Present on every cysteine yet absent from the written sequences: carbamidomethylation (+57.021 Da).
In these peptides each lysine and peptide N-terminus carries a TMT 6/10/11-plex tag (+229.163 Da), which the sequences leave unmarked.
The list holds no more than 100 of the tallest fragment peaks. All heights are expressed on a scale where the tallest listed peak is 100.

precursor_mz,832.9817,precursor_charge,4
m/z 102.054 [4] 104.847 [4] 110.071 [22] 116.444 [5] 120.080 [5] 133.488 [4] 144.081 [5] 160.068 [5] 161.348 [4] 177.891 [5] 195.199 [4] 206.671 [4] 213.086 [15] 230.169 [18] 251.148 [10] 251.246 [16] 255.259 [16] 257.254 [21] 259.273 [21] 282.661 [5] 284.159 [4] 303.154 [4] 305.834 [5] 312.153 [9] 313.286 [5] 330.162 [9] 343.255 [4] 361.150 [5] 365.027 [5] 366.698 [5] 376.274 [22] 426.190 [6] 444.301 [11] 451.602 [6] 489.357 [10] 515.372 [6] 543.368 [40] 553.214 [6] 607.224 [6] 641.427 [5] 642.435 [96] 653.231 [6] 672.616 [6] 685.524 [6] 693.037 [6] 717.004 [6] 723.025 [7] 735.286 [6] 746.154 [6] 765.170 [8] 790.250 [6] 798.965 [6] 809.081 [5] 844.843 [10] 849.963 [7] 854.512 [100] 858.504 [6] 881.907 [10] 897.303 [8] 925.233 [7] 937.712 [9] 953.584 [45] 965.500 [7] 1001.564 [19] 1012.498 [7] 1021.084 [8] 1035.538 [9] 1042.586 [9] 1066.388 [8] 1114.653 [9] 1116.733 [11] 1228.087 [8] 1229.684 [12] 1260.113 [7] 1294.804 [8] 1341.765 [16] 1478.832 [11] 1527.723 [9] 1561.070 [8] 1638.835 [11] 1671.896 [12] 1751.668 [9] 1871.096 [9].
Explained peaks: E immonium at 102.054, H immonium at 110.071, F immonium at 120.080, int. PD at 213.086, tag ion at 230.169, int. HL at 251.148, int. VPD at 312.153, int. ISE at 330.162, b(1) at 343.255, y(1) at 376.274, b(2) at 444.301, y(2) at 489.357, a(3) at 515.372, b(3) at 543.368, b(4) at 642.435, b(6) at 854.512, b(7) at 953.584, y(6) at 1001.564, b(17)-NH3 2+ at 1042.586, y(7) at 1114.653, b(20)-NH3 2+ at 1229.684, y(9) at 1341.765, y(10) at 1478.832
Best match: ITVVPDVISELVNLEHLNLFNNHIK
Confidence: confident
Next best: none
Monoisotopic mass: 3327.8960 Da
Bond coverage: 12 of 24
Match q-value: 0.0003
Observed mass: 3327.898 Da

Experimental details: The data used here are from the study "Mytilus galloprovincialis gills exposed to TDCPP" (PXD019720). Species sampled: Mytilus galloprovincialis. Sample details: run type: fraction series; material: gills; mixed conditions: control, solvent control (acetone) and TDCPP 10 µg/L at 7 and 28 days; extract: high pH reversed-phase peptide fraction; fraction: fraction 8. Digestion protease: trypsin. MS instrument: LTQ Orbitrap Elite.